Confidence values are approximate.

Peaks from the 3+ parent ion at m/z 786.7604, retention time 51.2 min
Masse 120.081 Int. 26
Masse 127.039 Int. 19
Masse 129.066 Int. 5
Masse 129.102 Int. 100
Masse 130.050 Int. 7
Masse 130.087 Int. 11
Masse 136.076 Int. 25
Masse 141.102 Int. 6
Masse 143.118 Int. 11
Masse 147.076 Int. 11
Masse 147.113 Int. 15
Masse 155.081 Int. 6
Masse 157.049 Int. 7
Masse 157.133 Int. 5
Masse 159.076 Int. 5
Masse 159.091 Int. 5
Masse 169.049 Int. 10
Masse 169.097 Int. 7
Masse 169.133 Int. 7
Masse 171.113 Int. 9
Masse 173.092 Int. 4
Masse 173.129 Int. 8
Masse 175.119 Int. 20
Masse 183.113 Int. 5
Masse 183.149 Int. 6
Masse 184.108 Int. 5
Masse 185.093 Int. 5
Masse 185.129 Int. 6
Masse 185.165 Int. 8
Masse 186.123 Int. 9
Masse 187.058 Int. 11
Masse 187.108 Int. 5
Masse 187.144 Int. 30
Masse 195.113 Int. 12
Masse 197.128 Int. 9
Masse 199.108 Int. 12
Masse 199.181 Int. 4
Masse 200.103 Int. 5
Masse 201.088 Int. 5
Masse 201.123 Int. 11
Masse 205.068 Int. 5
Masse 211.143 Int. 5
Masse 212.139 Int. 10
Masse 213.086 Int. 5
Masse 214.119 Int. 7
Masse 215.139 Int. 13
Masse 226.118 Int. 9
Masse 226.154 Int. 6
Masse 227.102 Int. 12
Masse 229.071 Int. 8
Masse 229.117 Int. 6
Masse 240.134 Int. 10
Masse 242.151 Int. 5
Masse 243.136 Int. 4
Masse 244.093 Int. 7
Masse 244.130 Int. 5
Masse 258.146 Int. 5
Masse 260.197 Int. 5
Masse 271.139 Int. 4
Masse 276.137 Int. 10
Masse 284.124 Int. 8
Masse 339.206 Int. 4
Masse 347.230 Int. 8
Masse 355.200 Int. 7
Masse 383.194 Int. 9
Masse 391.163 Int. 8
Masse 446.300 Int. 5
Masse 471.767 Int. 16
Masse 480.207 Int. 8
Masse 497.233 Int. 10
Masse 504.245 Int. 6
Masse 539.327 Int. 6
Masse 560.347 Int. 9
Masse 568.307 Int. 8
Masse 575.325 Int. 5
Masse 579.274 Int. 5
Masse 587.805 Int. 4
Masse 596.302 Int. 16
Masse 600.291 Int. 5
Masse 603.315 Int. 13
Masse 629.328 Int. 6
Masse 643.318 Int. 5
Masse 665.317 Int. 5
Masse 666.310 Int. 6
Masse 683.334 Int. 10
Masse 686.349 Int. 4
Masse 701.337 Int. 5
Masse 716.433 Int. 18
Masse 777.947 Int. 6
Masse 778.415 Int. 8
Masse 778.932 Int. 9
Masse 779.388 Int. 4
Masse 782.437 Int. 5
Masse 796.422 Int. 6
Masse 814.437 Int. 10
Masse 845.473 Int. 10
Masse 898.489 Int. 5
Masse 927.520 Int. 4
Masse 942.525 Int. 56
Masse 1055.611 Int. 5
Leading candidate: M[Oxidation]KDLVKDDQLTIPEGVNVSIK (prob. 99%)
Elemental formula: C102H176N26O35S; Matched intensity: 40%; Bond coverage: 14 of 20; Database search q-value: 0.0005; Residues the ladder does not order: M1-K2, D7-T11, G15-V16
Ions assigned: {"y1-H2O": 129.102, "y1-NH3": 130.087, "y1": 147.113, "b2-CH4SO": 212.139, "y4-NH3++": 215.139, "y2": 260.197, "internal GVN": 271.139, "b2": 276.137, "internal PEG": 284.124, "y3": 347.230, "internal PEGV": 383.194, "b3": 391.163, "y4": 446.300, "y9++": 471.767, "internal PEGVN": 497.233, "b4": 504.245, "y5": 560.347, "a5": 575.325, "internal PEGVNV": 596.302, "b5": 603.315, "b11-H2O++": 643.318, "y7": 716.433, "b7-CH4SO": 782.437, "y15++": 814.437, "y8": 845.473, "y9": 942.525, "y10": 1055.611}

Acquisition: The proteins had been digested by trypsin. The instrument in this experiment was Q Exactive; ions were fragmented by HCD.